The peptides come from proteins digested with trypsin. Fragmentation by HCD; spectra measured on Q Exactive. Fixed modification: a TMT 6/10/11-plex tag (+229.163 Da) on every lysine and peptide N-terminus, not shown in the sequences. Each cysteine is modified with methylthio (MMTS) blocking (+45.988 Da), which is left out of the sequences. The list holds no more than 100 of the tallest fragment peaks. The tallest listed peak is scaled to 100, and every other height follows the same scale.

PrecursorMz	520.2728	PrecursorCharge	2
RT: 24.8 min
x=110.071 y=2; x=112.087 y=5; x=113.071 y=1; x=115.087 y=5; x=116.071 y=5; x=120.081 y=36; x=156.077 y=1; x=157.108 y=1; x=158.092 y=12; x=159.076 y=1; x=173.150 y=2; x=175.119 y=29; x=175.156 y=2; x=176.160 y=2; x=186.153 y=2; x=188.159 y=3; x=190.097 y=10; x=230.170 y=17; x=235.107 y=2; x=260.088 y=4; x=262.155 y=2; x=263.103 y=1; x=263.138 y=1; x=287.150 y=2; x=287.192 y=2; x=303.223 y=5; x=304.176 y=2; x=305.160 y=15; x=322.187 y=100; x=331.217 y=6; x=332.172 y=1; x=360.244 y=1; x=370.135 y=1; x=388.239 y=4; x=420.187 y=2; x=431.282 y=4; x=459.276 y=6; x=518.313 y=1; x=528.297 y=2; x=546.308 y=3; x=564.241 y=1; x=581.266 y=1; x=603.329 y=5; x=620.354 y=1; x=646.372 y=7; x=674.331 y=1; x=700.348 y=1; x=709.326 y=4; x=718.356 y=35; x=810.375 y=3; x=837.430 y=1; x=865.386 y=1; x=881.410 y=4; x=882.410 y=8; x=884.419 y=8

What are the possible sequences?
TGASGDFR [99%]

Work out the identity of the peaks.
112.087 R-NH3 immonium
120.081 F immonium
157.108 y1-H2O
158.092 y1-NH3
159.076 internal AS
175.119 y1
230.170 cleaved tag
235.107 internal DF-CO
260.088 internal SGD
263.103 internal DF
303.223 a1
304.176 y2-H2O
305.160 y2-NH3
322.187 y2
331.217 b1
360.244 a2
388.239 b2
420.187 y3-NH3
431.282 a3
459.276 b3
518.313 a4
528.297 b4-H2O
546.308 b4
564.241 y5-NH3
581.266 y5
603.329 b5
700.348 b6-H2O
709.326 y7
718.356 b6

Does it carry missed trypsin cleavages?
Count: 0.

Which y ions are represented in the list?
y1, y2, y5 and y7.